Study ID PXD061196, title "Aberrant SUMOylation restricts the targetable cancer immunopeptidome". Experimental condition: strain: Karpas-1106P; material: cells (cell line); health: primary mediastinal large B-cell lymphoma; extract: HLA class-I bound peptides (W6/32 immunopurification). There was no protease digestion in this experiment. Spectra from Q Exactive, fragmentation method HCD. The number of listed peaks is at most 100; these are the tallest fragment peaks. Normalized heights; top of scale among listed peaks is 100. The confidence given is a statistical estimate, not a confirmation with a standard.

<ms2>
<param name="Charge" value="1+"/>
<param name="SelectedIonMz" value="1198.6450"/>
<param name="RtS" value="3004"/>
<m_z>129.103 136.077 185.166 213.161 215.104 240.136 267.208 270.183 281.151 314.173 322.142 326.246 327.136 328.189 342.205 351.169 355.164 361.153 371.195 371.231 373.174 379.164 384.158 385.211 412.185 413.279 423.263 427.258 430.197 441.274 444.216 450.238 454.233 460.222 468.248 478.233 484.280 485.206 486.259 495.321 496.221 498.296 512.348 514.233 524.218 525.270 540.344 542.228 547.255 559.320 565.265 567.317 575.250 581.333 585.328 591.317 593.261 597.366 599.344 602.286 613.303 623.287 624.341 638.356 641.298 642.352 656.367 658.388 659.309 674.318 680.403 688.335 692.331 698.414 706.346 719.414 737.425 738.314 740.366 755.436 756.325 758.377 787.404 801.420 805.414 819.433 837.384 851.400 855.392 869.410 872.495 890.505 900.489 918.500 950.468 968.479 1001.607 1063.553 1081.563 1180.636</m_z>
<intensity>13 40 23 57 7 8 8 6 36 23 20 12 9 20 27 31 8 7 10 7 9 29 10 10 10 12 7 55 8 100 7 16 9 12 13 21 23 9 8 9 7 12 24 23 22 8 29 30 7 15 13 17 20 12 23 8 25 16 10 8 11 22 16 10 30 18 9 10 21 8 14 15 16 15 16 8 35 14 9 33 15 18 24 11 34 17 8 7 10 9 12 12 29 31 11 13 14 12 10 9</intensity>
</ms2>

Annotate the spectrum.
441.274: b4
213.161: b2
136.077: imm Y
281.151: y2
737.425: b8-18
755.436: b8
918.500: b9
641.298: y6-18
540.344: b5
379.164: int. GTGY
900.489: b9-18
342.205: int. LID
512.348: a5
185.166: a2
659.309: y6
328.189: int. IDV
322.142: int. TGY
758.377: y7
597.366: b6
698.414: b7
680.403: b7-18
968.479: y9-18
890.505: a9
326.246: b3
1063.553: b10-18
413.279: a4
385.211: int. IDVG
855.392: y8-18
384.158: int. GYY
1081.563: b10
373.174: int. DVGT
740.366: y7-18
485.206: int. TGYY
1180.636: parent-18
602.286: y5
444.216: y3

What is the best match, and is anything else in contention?
VLIDVGTGYYV
Chance of being right: 0.99

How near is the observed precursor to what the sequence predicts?
m/z calculated: 1198.6354. Resulting error: +8.0 ppm.

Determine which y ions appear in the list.
y2, y3, y5, y6 and y7.